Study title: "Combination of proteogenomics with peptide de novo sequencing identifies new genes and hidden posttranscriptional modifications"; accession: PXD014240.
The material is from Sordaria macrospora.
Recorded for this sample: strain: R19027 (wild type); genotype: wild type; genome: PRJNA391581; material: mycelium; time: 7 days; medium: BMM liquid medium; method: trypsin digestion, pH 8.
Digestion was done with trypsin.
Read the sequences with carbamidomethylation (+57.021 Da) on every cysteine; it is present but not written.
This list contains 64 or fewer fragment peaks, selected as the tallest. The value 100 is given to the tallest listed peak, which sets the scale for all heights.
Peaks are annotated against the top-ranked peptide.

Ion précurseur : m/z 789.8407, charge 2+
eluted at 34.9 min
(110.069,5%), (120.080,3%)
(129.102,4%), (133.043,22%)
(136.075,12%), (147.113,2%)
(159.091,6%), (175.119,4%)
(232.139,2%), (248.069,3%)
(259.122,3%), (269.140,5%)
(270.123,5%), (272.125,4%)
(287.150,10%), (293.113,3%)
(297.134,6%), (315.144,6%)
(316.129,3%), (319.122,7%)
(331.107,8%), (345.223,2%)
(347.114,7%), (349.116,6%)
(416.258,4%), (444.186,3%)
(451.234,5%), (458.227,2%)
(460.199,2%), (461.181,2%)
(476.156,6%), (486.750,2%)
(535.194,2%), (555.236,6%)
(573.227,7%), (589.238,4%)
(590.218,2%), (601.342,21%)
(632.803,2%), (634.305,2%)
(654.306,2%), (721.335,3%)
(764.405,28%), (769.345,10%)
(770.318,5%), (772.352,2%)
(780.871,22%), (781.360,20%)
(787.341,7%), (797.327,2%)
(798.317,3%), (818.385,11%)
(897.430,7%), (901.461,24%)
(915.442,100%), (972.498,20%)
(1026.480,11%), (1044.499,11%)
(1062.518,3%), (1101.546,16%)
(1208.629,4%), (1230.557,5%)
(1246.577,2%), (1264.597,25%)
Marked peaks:
ion	m/z
y1	147.11
y6	634.31
y7	721.34
y8	818.39
y9	915.44
y9++	458.23
y10	1044.50
y11	1230.56
b3	349.12
b4	535.19
y1-H2O	129.10
y9-H2O	897.43
y10-H2O	1026.48
b3-H2O	331.11
internal-CWE	476.16
immonium C(cam)	133.04
immonium W	159.09
Match: TSCWEPPSGTDVDK [99%]
Formula: C66H99N17O26S | Matched intensity: 38% | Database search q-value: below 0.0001 | Protein: Peptidyl-prolyl cis-trans isomerase (SMACR_08818, A0A8S8ZGL9) | Protein's organism: Sordaria macrospora | Measured neutral mass: 1577.667 Da
Looks chimeric with: QWYEAHYGQALGR, charge 2, m/z 789.88; its peaks: y1 175.12, y2 232.14, b2 315.14, y3 345.22, y4 416.26, y6 601.34, y7 764.41, y8 901.46, y9 972.50, y10 1101.55, y11 1264.60